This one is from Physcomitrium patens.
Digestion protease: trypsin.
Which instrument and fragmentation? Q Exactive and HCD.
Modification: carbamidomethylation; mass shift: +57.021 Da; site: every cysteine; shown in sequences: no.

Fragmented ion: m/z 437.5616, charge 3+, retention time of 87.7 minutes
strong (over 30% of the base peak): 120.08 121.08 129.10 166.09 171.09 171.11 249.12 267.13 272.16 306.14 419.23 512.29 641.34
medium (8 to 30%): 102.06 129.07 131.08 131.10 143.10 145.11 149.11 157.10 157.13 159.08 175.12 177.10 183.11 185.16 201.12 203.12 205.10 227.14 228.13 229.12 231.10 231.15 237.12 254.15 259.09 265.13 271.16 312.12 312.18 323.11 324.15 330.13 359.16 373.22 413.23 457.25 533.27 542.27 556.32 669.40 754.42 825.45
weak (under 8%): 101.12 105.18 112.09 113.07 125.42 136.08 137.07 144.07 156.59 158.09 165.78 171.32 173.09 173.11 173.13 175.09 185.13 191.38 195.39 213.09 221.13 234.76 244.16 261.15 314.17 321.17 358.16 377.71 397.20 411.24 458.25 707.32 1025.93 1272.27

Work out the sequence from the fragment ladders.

The neutral mass is 1309.663 Da for the 3+ precursor at m/z 437.5616.

y series, C-terminal residue first, counted from water plus a proton (19.018):
y1 175.12: +156.10 = R
y2 312.18: +137.06 = H
y3 411.24: +99.06 = V
y4 512.29: +101.05 = T
y5 641.34: +129.05 = E
y6 754.42: +113.08 = L/I
y7 825.45: +71.03 = A
MH+ - last y ion: 485.22 = an open gap

b ladder, starting at 1.007 for a proton, read from the N-terminus:
b 129.07: +128.06 = possibly Q, or A + G (order not shown)
b 228.13: +99.06 = V

From b 228.13, y 825.45 and the neutral mass: 258.10 = perhaps E + E

Reading, N- to C-terminus: <128.06>V<258.10>ALETVHR (unresolved stretches are given as masses). L is written for L/I.

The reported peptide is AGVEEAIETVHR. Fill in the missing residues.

The gap of 128.06 is AG, calculated 128.059.
The gap of 258.10 is EE, calculated 258.085.
Total: 1309.663 Da calculated, 1309.663 Da from the precursor.

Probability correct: 0.99
Explained peaks: y4 (512.29) | y5 (641.34) | y1 (175.12) | y6 (754.42) | y7 (825.45) | y2 (312.18) | b2 (129.07) | y9 2+ (542.27) | b3 (228.13) | Imm-E (102.06) | y7 2+ (413.23) | y9-H2O 2+ (533.27) | y3 (411.24) | y5 2+ (321.17) | y1-NH3 (158.09) | y6 2+ (377.71) | Imm-R-NH3 (112.09) | y2 2+ (156.59)